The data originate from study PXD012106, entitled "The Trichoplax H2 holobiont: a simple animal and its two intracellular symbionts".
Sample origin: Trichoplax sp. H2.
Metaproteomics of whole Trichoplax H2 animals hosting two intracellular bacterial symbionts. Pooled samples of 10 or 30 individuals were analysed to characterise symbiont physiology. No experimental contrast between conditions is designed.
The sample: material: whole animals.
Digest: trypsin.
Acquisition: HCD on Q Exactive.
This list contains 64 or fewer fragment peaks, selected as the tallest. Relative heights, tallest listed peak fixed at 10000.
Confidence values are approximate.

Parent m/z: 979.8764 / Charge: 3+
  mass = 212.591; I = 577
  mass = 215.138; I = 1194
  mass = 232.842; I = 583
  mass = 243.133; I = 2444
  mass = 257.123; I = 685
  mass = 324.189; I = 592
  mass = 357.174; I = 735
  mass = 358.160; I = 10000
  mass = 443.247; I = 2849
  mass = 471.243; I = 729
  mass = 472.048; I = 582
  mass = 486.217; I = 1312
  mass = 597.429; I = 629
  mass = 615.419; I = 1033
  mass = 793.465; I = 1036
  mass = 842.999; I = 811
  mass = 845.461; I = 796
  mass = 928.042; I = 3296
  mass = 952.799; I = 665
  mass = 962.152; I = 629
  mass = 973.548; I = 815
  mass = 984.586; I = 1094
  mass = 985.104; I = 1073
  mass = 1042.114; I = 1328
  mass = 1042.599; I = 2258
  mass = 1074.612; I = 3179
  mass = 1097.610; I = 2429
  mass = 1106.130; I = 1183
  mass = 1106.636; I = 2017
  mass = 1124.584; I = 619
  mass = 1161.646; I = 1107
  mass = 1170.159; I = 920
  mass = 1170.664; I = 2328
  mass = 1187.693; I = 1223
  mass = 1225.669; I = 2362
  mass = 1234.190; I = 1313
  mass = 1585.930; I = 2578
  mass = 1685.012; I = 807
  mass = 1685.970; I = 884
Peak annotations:
b3 358.160
y17^2 928.042
y9 1074.612
a4 443.247
y14 1585.930
b2 243.133
y20-NH3^2 1097.610
y22-NH3^2 1225.669
y10-NH3 1170.664
y20^2 iso1 1106.636
y19^2 1042.114
y22^2 1234.190
int(EDIQ) 486.217
y10 1187.693
a2 215.138
y20^2 1106.130
y21-NH3^2 1161.646
y18^2 984.586
y14^2 793.465
y5 615.419
y21^2 1170.159
y8 973.548
y15^2 842.999
y15 1685.012
y7 845.461
int(DIQ) 357.174
b4 471.243
int(QQ) 257.123
Peptide: IEDIQQQDLGIVGEIVITKDDTLILR (almost certain)
Modified residues: none
Theoretical neutral mass: 2936.6070 Da
Precursor mass error: +0.1 ppm
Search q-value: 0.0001
Protein: Heat shock protein 60 (TRIADDRAFT_54071, B3RR11)
Location: 335-360